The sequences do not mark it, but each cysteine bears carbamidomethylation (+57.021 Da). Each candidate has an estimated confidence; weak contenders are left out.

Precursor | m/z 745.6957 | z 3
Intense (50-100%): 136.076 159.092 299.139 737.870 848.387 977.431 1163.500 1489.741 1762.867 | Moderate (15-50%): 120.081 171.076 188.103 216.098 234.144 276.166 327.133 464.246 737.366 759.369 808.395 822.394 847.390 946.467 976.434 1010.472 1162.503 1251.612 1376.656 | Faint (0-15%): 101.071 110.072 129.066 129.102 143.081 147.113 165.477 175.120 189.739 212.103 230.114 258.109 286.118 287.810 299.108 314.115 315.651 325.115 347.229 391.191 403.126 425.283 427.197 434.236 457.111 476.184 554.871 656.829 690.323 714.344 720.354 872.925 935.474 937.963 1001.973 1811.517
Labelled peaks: 147.113 y1 +K; 234.144 y2 +S; 347.229 y3 +L; 822.394 y7; 935.474 y8 +I; 1251.612 y11 +TNT; 808.395 y15^2; 1762.867 y16 +F; 946.467 y17^2 +E; 1010.472 y18^2 +Q; 216.098 b2 +NT; 847.390 b8; 129.102 y1-H2O; 714.344 y13-H2O^2; 872.925 y16-H2O^2; 937.963 y17-NH3^2; 1001.973 y18-NH3^2; 327.133 b3-NH3; 188.103 a2; 101.071 imm(Q); 110.072 imm(H); 120.081 imm(F)
Sequence: NTQEFVAGHTNTISCLDLSK, probability 99%
Mods: only the fixed ones; Formula: C94H151N27O34S; Theoretical neutral mass: 2234.0637 Da; Mass error: +0.7 ppm; Intensity explained: 32%; Backbone bonds with an ion: 11 of 19; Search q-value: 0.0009; Order not shown by the fragments: N1-T2, V6-G8, T10-T12, S14-D17

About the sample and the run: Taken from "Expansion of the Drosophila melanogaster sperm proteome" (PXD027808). Taxonomy: Drosophila melanogaster. The sample: strain: w1118; material: sperm from seminal vesicles; time: 7 days old; medium: cornmeal medium. Proteolysis: trypsin. Mass spectrometer: Q Exactive.